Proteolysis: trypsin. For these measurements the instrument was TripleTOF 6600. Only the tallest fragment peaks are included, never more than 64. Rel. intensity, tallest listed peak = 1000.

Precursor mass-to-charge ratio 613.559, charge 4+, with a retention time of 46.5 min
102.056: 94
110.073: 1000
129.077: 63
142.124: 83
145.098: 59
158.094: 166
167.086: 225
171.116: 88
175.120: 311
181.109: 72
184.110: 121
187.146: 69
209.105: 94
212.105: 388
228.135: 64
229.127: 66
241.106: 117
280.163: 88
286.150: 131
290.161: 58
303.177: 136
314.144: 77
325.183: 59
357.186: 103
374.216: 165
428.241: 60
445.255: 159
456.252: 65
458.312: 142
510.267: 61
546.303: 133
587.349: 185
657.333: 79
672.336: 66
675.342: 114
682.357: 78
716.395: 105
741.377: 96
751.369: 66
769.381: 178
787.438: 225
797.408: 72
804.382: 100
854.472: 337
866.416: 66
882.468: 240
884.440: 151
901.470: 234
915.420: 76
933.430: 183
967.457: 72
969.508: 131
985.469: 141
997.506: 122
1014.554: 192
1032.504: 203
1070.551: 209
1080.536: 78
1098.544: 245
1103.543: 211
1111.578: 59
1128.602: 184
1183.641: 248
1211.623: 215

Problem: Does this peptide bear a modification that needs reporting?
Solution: Negative.

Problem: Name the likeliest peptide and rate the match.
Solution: ITDTRPTPESLHAVEEETAAGAR - 99%

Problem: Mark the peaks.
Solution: 102.06 = imm. E; 110.07 = imm. H; 158.09 = y1-NH3+; 175.12 = y1+; 181.11 = internal HA-CO; 187.15 = a2+; 209.11 = internal HA; 229.13 = y2-NH3+; 286.15 = y3-NH3+; 303.18 = y3+; 357.19 = y4-NH3+; 374.22 = y4+; 445.26 = y5+; 546.30 = y6+; 657.33 = y7-H2O+; 675.34 = y7+; 804.38 = y8+; 854.47 = a8+; 882.47 = b8+; 884.44 = y17++; 915.42 = y9-H2O+; 933.43 = y9+; 1032.50 = y10+; 1070.55 = a10+; 1080.54 = b10-H2O+; 1098.54 = b10+; 1103.54 = y11+; 1183.64 = a11+; 1211.62 = b11+

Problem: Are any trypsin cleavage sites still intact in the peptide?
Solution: None were missed.

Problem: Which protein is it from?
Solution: Uncharacterized protein (Cgl2623, Q8NMF4), residues 5 to 27.

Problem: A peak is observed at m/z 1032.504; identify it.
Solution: The ion at m/z 1032.504 is y10+, corresponding to the last 10 residues (VEEETAAGAR), charge 1+.